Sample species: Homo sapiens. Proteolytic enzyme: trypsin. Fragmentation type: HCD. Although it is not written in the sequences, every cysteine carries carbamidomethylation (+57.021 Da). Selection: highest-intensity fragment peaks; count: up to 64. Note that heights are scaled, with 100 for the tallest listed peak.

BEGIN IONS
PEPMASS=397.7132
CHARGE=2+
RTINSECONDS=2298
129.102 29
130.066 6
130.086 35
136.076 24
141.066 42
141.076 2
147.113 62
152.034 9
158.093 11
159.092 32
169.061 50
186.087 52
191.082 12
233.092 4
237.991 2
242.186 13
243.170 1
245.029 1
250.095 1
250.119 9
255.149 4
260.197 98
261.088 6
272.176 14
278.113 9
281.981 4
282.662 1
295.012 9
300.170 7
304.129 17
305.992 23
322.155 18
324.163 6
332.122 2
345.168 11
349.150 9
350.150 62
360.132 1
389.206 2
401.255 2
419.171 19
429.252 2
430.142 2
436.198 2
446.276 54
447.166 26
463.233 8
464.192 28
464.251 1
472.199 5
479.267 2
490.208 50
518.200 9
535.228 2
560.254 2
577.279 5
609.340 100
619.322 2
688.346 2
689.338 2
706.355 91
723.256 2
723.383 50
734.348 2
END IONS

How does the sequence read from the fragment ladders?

The precursor ion (m/z 397.7132, charge 2+) has a neutral mass of 793.412 Da.

The y-ion series, read from the C-terminus, with a start of 19.018 (water plus a proton):
y1 147.113: +128.095 = K
y2 260.197: +113.084 = L/I
y3 446.276: +186.079 = W
y4 609.340: +163.064 = Y
y5 723.383: +114.043 = N
Gap between the last y ion and the whole peptide (MH+): 71.04 = A

Reading from the N-terminal end, the b series starts at a proton (1.007):
b2 186.087: +185.080 = a gap, perhaps A + N, or G + Q
b3 349.150: +163.063 = Y
b4 535.228: +186.078 = W
Step from the last b ion to MH+ less water: 241.18 = a gap, perhaps K + L/I

Calculated mass 793.412 Da; matched peptide ANYWLK. Telling L from I takes more than these masses.

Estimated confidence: secure
Marked peaks: 129.102 is y1-H2O+ | 130.086 is y1-NH3+ | 136.076 is imm(Y) | 147.113 is y1+ | 158.093 is a2+ | 159.092 is imm(W) | 169.061 is b2-NH3+ | 186.087 is b2+ | 242.186 is y2-H2O+ | 243.170 is y2-NH3+ | 250.119 is int(NY-CO) | 260.197 is y2+ | 272.176 is int(WL-CO) | 278.113 is int(NY) | 300.170 is int(WL) | 322.155 is int(YW-CO) | 332.122 is b3-NH3+ | 349.150 is b3+ | 350.150 is int(YW) | 429.252 is y3-NH3+ | 446.276 is y3+ | 463.233 is int(YWL) | 464.192 is int(NYW) | 518.200 is b4-NH3+ | 535.228 is b4+ | 577.279 is int(NYWL) | 609.340 is y4+ | 706.355 is y5-NH3+ | 723.383 is y5+